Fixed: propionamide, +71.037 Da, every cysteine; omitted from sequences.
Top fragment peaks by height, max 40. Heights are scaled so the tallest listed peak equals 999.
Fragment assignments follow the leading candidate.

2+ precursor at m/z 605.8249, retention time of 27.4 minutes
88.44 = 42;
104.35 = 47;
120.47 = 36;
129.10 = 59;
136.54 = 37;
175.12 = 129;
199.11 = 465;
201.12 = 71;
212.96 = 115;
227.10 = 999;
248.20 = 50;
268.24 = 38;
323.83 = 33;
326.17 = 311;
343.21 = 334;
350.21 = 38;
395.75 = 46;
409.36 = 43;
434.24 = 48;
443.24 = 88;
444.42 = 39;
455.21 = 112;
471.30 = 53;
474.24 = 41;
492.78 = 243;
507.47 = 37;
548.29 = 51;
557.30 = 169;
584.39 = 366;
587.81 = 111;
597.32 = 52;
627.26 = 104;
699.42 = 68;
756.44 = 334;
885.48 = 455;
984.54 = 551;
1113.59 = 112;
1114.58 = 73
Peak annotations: 175.12 (y1 +R), 343.21 (y3 +PA), 471.30 (y4 +K), 584.39 (y5 +L), 699.42 (y6 +D), 350.21 (y6++), 756.44 (y7 +G), 885.48 (y8 +E), 443.24 (y8++), 984.54 (y9 +V), 492.78 (y9++), 1113.59 (y10 +E), 557.30 (y10++), 227.10 (b2 +PE), 326.17 (b3 +V), 455.21 (b4 +E), 627.26 (b6 +GD), 548.29 (y10-H2O++), 199.11 (a2)
Interpretation: PEVEGDLKPAR, 99%
Calculated monoisotopic mass: 1209.6354 Da
Mass error: -0.1 ppm
Matched intensity: 83%
Bonds covered: 9 of 10
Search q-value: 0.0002
Protein match: NADH dehydrogenase [ubiquinone] 1 alpha subcomplex subunit 8 (NDUFA8, P42029)
Protein's organism: Bos taurus

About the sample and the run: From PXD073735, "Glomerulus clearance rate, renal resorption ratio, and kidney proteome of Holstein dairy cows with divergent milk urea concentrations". Source organism: Bos taurus. Digestion of the proteins employed trypsin. Mass spectrometer: Q Exactive HF.